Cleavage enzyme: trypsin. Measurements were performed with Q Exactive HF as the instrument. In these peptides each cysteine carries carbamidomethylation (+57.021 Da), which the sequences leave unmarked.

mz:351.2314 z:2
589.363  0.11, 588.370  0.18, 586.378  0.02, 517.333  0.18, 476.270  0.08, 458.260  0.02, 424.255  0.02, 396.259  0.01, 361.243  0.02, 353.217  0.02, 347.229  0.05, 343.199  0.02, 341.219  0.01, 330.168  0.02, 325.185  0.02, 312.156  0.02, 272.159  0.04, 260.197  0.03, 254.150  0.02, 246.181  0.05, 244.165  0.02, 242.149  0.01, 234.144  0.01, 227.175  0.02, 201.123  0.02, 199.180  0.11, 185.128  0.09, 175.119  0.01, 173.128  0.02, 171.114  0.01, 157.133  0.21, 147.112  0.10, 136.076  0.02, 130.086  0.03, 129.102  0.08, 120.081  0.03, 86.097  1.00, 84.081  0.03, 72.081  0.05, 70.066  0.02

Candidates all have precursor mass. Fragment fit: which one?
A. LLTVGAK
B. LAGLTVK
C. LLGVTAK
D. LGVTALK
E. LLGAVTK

Answer B: LAGLTVK. Matched b and y ions by option: 3 for A, 7 for B, 3 for C, 4 for D and 4 for E.

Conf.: firm, 99%
Assigned peaks: imm L/I 86.097, a2 157.133, y5 517.333, y6 588.370, y1 147.112, b2 185.128, y1-H2O 129.102, y2 246.181, imm V 72.081, y3 347.229, internal GLT 272.159, imm K-NH3 84.081, y1-NH3 130.086, internal TV 201.123, internal TV-CO 173.128, internal GLT-H2O 254.150, internal AGLT 343.199, internal GL 171.114, b3 242.149